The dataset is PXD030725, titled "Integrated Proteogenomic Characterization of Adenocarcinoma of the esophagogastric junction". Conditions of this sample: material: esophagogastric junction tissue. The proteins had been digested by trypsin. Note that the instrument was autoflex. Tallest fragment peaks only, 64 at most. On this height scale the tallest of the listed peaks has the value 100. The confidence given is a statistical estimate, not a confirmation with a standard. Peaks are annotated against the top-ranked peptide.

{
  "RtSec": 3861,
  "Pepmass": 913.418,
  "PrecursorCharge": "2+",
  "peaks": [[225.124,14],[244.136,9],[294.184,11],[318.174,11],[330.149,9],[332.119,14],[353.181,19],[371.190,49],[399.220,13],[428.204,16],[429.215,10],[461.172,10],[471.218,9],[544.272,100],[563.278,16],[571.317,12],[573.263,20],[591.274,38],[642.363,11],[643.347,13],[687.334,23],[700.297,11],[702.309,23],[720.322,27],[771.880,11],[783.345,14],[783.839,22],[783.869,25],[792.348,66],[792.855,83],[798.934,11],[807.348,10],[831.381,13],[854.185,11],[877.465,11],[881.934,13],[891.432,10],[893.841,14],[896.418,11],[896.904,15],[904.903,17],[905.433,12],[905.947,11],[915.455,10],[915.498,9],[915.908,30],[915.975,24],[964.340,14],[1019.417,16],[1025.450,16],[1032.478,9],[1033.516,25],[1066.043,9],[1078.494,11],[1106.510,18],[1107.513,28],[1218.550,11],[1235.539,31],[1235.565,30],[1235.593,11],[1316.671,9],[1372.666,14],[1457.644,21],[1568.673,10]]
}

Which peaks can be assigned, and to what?
294.184: y2+, 544.272: y4+, 643.347: y5+, 905.433: y7+, 1106.510: y9+, 1235.565: y10+, 792.348: y13++, 371.190: b3+, 591.274: b5+, 720.322: b6+, 807.348: b7+, 1218.550: y10-NH3+, 783.345: y13-H2O++, 783.839: y13-NH3++, 225.124: b2-H2O+, 353.181: b3-H2O+, 573.263: b5-H2O+, 702.309: b6-H2O+, 563.278: a5+, 904.903: parent-NH3++, 792.855: y13++ isotope

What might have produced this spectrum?
ELQGYESNDFVSYFK
How sure: secure

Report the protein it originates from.
Scinderin (SCIN, Q9Y6U3), residues 98 to 112.

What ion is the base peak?
The m/z 544.272 peak is y4+, meaning the last 4 residues (SYFK), charge 1+.